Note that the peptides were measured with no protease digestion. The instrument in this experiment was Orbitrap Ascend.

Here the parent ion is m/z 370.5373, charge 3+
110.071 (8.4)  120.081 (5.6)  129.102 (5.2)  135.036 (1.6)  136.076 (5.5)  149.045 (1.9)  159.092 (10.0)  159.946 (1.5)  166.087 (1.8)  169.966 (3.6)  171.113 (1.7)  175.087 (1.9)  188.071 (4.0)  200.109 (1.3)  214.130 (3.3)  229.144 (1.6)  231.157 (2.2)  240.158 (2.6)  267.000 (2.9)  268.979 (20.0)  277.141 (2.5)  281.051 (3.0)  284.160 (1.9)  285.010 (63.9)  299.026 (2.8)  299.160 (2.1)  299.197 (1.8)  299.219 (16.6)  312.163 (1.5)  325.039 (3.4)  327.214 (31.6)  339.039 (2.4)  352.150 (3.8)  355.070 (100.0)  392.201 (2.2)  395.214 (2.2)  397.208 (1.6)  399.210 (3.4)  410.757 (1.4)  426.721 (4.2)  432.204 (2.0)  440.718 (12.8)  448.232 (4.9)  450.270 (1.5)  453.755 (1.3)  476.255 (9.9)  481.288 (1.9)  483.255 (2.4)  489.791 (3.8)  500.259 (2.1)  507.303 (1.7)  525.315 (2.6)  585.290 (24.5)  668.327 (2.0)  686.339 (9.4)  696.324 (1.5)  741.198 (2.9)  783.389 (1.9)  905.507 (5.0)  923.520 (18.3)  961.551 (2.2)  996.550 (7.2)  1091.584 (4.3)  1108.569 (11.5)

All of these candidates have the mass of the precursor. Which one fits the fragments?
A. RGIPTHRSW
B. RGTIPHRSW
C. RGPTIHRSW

RGIPTHRSW, listed as A.

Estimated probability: 0.99
Peak annotations:
* 110.071 = H immonium
* 159.092 = W immonium
* 214.130 = b(2)
* 299.219 = a(3)
* 327.214 = b(3)
* 392.201 = y(6) 2+
* 395.214 = internal-THR
* 448.232 = y(3)
* 507.303 = b(5)-H2O
* 525.315 = b(5)
* 585.290 = y(4)
* 668.327 = y(5)-H2O
* 686.339 = y(5)
* 783.389 = y(6)
* 905.507 = b(8)